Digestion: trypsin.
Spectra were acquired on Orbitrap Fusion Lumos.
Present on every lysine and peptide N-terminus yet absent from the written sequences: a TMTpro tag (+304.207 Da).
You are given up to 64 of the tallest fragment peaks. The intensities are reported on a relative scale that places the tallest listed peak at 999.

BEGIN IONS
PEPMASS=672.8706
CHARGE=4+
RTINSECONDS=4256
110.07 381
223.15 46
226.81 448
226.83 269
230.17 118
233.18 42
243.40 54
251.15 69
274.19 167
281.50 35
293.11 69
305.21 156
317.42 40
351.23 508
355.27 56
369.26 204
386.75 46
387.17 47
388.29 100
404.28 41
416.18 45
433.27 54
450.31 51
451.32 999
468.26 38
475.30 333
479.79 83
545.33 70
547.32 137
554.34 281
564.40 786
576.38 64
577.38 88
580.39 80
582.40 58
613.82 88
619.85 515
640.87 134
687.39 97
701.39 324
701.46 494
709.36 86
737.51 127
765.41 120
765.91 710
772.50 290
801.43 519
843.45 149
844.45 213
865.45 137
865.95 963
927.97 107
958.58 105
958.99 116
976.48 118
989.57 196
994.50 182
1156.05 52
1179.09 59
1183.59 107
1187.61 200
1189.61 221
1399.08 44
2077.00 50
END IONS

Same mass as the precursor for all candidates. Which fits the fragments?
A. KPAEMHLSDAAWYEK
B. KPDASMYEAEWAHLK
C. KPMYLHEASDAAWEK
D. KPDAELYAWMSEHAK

(B)
Matched b and y ions stand at 5 for A, 20 for B, 5 for C and 6 for D.

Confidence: 0.99
Identified fragments: y1 +K 451.32, y2 +L 564.40, y3 +H 701.46, y3^2+ 351.23, y4 +A 772.50, y4^2+ 386.75, y5 +W 958.58, y5^2+ 479.79, y14^2+ 976.48, b1 +K 737.51, b1^2+ 369.26, b3^2+ +PD 475.30, b5^2+ +AS 554.34, b6^2+ +M 619.85, b7^2+ +Y 701.39, b8^2+ +E 765.91, b9^2+ +A 801.43, b10^2+ +E 865.95, b11^2+ +W 958.99, b12^2+ +A 994.50, b5-H2O^2+ 545.33, int(HL-CO) 223.15, int(HL) 251.15, int(YE) 293.11, int(AEW) 387.17, immonium H 110.07, intact tag 305.21